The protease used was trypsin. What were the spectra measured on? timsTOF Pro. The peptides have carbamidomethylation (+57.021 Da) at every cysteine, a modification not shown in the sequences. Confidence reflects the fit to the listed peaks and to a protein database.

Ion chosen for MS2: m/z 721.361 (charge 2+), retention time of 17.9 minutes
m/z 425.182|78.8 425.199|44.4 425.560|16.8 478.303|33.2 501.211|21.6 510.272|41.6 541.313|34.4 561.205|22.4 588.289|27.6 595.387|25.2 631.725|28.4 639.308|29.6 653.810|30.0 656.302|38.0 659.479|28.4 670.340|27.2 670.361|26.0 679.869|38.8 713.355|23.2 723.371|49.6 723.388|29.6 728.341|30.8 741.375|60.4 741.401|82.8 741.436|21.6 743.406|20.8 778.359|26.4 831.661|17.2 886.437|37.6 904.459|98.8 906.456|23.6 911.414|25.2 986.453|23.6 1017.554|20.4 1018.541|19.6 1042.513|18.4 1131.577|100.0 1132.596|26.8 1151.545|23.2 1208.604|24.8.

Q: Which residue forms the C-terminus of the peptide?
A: Lysine, symbol K.

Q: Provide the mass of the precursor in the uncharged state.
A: Take the m/z, subtract 1.00728, multiply what remains by 2, and you get 1440.707 Da.

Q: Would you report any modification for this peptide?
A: No, there is none to report.

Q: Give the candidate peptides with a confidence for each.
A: FYNLYAEHIGSK - high, 99%

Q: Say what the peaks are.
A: b3 425.182, int. YAEH 501.211, y5 541.313, b11-H2O++ 639.308, y6 670.361, y7-H2O 723.371, y7 741.401, y8-H2O 886.437, y8 904.459, y9 1017.554, y10 1131.577, b9 1151.545, b10 1208.604

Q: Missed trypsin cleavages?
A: There are none.

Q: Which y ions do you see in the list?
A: y5, y6, y7, y8, y9 and y10.

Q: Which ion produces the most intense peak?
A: m/z 1131.577 corresponds to y10, i.e. the last 10 residues (NLYAEHIGSK), charge 1+.

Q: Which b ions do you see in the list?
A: b3, b9 and b10.